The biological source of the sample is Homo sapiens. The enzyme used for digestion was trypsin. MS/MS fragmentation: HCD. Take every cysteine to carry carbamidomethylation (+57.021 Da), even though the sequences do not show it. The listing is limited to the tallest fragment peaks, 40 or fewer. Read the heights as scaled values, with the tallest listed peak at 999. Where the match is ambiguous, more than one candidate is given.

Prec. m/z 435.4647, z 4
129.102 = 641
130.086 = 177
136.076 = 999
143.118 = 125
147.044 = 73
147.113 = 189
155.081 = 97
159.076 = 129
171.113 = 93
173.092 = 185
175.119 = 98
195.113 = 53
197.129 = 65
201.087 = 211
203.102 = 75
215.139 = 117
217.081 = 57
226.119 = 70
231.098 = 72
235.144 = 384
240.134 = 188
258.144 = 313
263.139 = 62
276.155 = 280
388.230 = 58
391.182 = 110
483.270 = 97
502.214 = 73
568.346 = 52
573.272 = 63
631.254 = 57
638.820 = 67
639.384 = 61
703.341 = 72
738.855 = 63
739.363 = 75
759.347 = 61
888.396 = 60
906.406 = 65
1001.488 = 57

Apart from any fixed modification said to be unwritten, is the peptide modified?
Yes, list deamidation on N12.

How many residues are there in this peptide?
It contains 14 residues.

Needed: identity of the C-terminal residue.
K (lysine).

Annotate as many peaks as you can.
147.113 y1 +K
276.155 y2 +E
391.182 y3 +N[+0.9840]
906.406 y7
638.820 y10++ +IEK
703.341 y11++ +E
738.855 y12++ +A
263.139 b2 +YV
129.102 y1-H2O
130.086 y1-NH3
258.144 y2-H2O
502.214 y4-H2O
631.254 y5-H2O
759.347 y6-H2O
888.396 y7-H2O
573.272 y9-H2O++
235.144 a2
143.118 int VA-CO
171.113 int VA
173.092 int AE-CO
201.087 int AE
136.076 imm(Y)
739.363 y12++ iso1

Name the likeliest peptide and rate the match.
* YVAEIEKEKEEN[+0.9840]EK	very strong, 99%

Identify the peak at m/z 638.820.
The peak at m/z 638.820 is assigned to y10++, which represents the last 10 residues (IEKEKEENEK), charge 2+.

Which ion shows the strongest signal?
That's imm(Y) at m/z 136.076, in other words the immonium ion of tyrosine.